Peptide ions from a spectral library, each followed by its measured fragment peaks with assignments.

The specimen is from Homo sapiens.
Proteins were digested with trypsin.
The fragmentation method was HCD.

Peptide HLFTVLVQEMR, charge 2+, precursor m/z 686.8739
110.0719(29) immonium H
138.0664(4)
166.0615(1)
175.1193(3) y1
178.1343(6)
206.1293(2)
223.1559(51) a2
233.1654(1)
234.1239(2)
251.1508(69) b2
306.1598(10) y2
380.2087(19) b3-H2O
398.2189(8) b3
435.2040(2) y3
481.2575(4) b4-H2O
496.7509(2)
499.2670(2) b4
563.2632(5) y4
580.3266(4) b5-H2O
598.3337(4) b5
599.3521(3)
662.3301(9) y5
677.8699(10) p-H2O^2
711.4232(3) b6
775.4144(19) y6
810.4885(1) b7
874.4822(11) y7
975.5313(29) y8
1079.5750(2)
1104.5917(2) y9-H2O
1122.6003(100) y9
1235.6830(23) y10
Probability: 99%

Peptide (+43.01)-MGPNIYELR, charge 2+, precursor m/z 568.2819
101.0713(12)
102.0555(12) immonium E
110.0715(13)
115.0869(5)
120.0811(30)
126.0547(5)
129.1024(100)
130.0863(15)
136.0759(31) immonium Y
141.1019(10)
147.0589(18) a1
147.1126(20)
155.0814(5) GP internal
157.0972(9)
157.1336(8)
158.0924(11) y1-NH3
173.1284(17)
175.1190(46) y1
183.1131(5)
183.1495(5)
184.1085(5) PN-CO internal
185.0917(12)
185.1649(31)
197.1289(5)
199.1074(12)
199.1803(11)
200.1396(12)
201.1233(62)
204.0803(46) a2
204.1347(9)
212.1031(33) PN internal
213.0865(6)
215.1398(6)
227.1030(18)
228.0978(5)
229.1177(14)
232.0751(42) b2
269.1234(8) GPN internal
288.2024(52) y2
316.1491(8)
325.1855(12) PNI internal
398.1491(15)
417.2462(22) y3
426.1436(5) b4-NH3
443.2274(5)
444.2323(10) y7-NH3^2
452.7462(15) y7^2
454.2271(5)
556.2581(9) b5
580.3099(77) y4
634.3272(12)
693.3900(42) y5
693.8802(9)
709.3531(22)
747.4174(8)
779.4047(16)
790.4010(11) y6-NH3
807.4326(41) y6
818.4028(5)
822.4288(9)
892.4892(5)
904.4868(79) y7
909.4696(29)
961.5108(59) y8
Probability: 99%

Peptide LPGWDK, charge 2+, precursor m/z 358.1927
127.0869(2) PG-CO internal
129.1027(12) y1-H2O
130.0655(2)
130.0865(9) y1-NH3
132.0809(2)
136.0758(2)
147.1130(14) y1
155.0816(7) PG internal
159.0656(2)
159.0919(15) immonium W
183.1496(7) a2
211.1443(4) b2
216.1132(3) GW-CO internal
226.1189(4)
244.1080(7) GW internal
244.1294(2) y2-H2O
244.1666(1)
262.1403(22) y2
283.6401(1)
287.0069(2)
292.6447(1) y5-H2O^2
301.6508(100) y5^2
302.1186(1)
313.1670(2)
320.1232(2)
341.1620(13) PGW internal
360.0280(1)
431.1935(1) y3-NH3
448.2211(12) y3
456.1885(37) PGWD internal
474.1989(13)
505.2412(57) y4
566.2711(2)
584.2847(7) y5-H2O
602.2943(81) y5
614.8804(1)
Probability: 99%

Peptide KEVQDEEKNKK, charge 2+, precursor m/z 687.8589
101.0713(2) immonium Q
101.1076(3) a1
129.1024(100) y1-H2O
130.0860(8) y1-NH3
147.1131(13) y1
195.1128(6)
209.0916(3)
222.1239(6)
226.1188(9)
240.1342(32) b2-H2O
241.1179(8) b2-NH3
243.1457(9) KN internal
258.1453(9) b2
275.2071(11) y2
339.2029(8) b3-H2O
357.2137(15) b3
369.1775(3)
371.2412(3) y3-H2O
372.2215(2) y3-NH3
389.2502(16) y3
432.2539(3)
450.2310(2)
468.2462(6) b4-NH3
485.2644(2) b4
517.3431(10) y4
550.7682(2) b9^2
559.2950(11) y9^2
597.7913(3)
600.2992(18) b5
606.3018(12) b10-NH3^2
614.8115(51) b10^2
623.8159(29) y10^2
646.3879(9) y5
669.8615(3)
670.3552(9)
670.8404(11)
678.8586(37) p-H2O^2
679.3550(59) p-NH3^2
727.2989(2)
729.3387(9) b6
744.3473(6)
757.4262(3) y6-H2O
775.4309(21) y6
855.3804(3)
858.3818(14) b7
872.4212(3)
873.4137(3)
890.4567(22) y7
971.4766(3)
972.4692(3)
986.4758(17) b8
988.4933(2)
1000.5031(3) y8-H2O
1001.4912(9) y8-NH3
1018.5159(16) y8
1065.4845(2)
1082.5134(8) b9-H2O
1083.5004(8) b9-NH3
1100.5289(18) b9
1117.5828(31) y9
1212.5975(2)
1228.6025(9) b10
1229.6060(10) y10-NH3
1246.6365(17) y10
Probability: 90%

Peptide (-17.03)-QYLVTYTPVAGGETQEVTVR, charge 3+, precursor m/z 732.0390
159.0916(96)
169.1334(31) PV-CO internal
173.1283(5) VT-CO internal
175.1187(28) y1
185.1648(5)
187.0863(10)
197.1283(25) PV internal
201.1226(21) VT internal
237.1223(13) TY-CO internal
247.1078(10) a2
265.1184(29) TY internal
268.1658(16) PVA internal
274.1868(9) y2
296.1972(5)
311.0979(13)
313.1295(9)
338.1821(25)
341.1243(5)
359.1318(20)
360.1436(8)
360.1909(23) a3
366.1652(19) TYT internal
375.2354(40) y3
388.1845(82) b3
428.1553(20)
446.1661(12)
459.2597(18) a4
474.3029(28) y4
487.2563(24) b4
532.2728(5)
541.2418(13)
554.2567(33)
570.2919(41) b5-H2O
588.3054(27) b5
603.3444(38) y5
612.2943(9)
662.8512(16) y13-H2O^2
663.3458(18)
671.8509(74) y13^2
685.3745(5)
713.3695(13) y14-H2O^2
717.3211(73)
722.3754(24) y14^2
832.4508(34) y7
834.4210(10)
852.4136(12) b7
903.3980(83)
904.4021(100)
961.4976(10) y8
975.5123(15)
1016.4821(31)
1017.4823(32)
1018.4989(33)
1019.5204(14)
1057.5216(5) y10-H2O
1058.5273(5) y10-H2O M+1
1075.5378(75) y10
1103.5165(52)
1104.5176(70)
1128.5707(5) y11-H2O
1146.5753(80) y11
1245.6440(15) y12
1342.6973(44) y13
1344.6782(8)
Probability: 99%